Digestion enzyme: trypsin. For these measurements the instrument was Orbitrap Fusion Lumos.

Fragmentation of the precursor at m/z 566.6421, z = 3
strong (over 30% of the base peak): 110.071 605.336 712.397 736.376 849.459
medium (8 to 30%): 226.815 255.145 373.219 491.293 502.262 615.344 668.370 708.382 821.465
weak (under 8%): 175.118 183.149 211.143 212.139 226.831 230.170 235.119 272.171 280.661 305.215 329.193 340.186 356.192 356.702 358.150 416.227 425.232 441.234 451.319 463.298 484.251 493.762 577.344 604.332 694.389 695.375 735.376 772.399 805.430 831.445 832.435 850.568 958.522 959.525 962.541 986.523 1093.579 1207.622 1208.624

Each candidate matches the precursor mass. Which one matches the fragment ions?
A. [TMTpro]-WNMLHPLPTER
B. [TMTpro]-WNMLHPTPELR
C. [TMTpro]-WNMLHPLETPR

C, which is [TMTpro]-WNMLHPLETPR.

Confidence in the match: very high, 99%
Fragment assignments: y6 = 712.397 | b2 = 605.336 | b3 = 736.376 | b4 = 849.459 | imm(H) = 110.071 | y5 = 615.344 | a3 = 708.382 | y4 = 502.262 | y3 = 373.219 | y2-NH3 = 255.145 | a4 = 821.465 | b1 = 491.293 | y6²⁺ = 356.702 | PL-CO internal = 183.149 | y2 = 272.171 | PLET internal = 441.234 | PLE internal = 340.186 | y7-H2O²⁺ = 416.227 | PL internal = 211.143 | y7²⁺ = 425.232 | y8 = 962.541 | y6-H2O = 694.389 | y3-NH3 = 356.192 | b5²⁺ = 493.762 | y6-NH3 = 695.375 | y1 = 175.118 | y10 isotope = 1208.624 | HP internal = 235.119 | y10 = 1207.622 | a2 = 577.344 | y4-H2O = 484.251 | a1 = 463.298 | cleaved tag = 305.215 | b5 = 986.523 | b4-NH3 = 832.435 | y9 = 1093.579 | b4-H2O = 831.445 | a5 = 958.522